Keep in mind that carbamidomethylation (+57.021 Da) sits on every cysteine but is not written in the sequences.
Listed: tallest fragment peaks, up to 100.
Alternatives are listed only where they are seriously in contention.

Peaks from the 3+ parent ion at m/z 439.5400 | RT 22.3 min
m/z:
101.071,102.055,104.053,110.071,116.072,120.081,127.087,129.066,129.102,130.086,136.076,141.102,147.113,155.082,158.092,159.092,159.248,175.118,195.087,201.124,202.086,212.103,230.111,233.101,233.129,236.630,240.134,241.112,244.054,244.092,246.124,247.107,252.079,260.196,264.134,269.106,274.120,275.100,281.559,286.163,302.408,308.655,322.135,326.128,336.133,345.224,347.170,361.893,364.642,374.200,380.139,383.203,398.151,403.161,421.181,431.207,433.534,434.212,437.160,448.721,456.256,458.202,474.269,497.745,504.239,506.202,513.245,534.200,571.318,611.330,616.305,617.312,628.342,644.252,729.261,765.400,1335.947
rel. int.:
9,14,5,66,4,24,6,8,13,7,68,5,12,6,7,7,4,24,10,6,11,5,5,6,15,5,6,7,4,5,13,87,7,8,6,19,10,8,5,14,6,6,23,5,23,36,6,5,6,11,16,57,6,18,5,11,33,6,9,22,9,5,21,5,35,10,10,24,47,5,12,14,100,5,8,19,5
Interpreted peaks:
101.07 → a1
102.06 → imm(E)
104.05 → imm(M)
110.07 → imm(H)
127.09 → GP-CO internal
136.08 → imm(Y)
155.08 → GP internal
158.09 → y1-NH3
175.12 → y1
195.09 → HG internal
241.11 → MH-CO internal
264.13 → a2
269.11 → MH internal
274.12 → b2-H2O
275.10 → b2-NH3
286.16 → y5²⁺
326.13 → MHG internal
336.13 → b5-H2O²⁺
345.22 → y3
364.64 → b6-H2O²⁺
374.20 → y7-H2O²⁺
380.14 → EMH-H2O internal
383.20 → y7²⁺
398.15 → EMH internal
403.16 → b3-H2O
421.18 → HGPE internal
433.53 → parent-H2O³⁺
448.72 → y8²⁺
456.26 → y4-H2O
474.27 → y4
504.24 → y9-H2O²⁺
506.20 → b9-H2O²⁺
513.25 → y9²⁺
534.20 → b4-H2O
571.32 → y5
628.34 → y6
729.26 → b6-NH3
765.40 → y7
Matches:
  QYEMHGPEGLR | 99%
Modifications: none
Molecular formula: C56H85N17O18S
Calculated monoisotopic mass: 1315.5979 Da
Precursor mass error: +0.2 ppm
Bonds covered: 8 of 10
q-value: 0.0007

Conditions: The sample was taken from Homo sapiens. Conditions of this sample: material: synovial fluid; clinical group: knee osteoarthritis. The proteins were cleaved with trypsin. Acquisition: HCD on Q Exactive HF-X.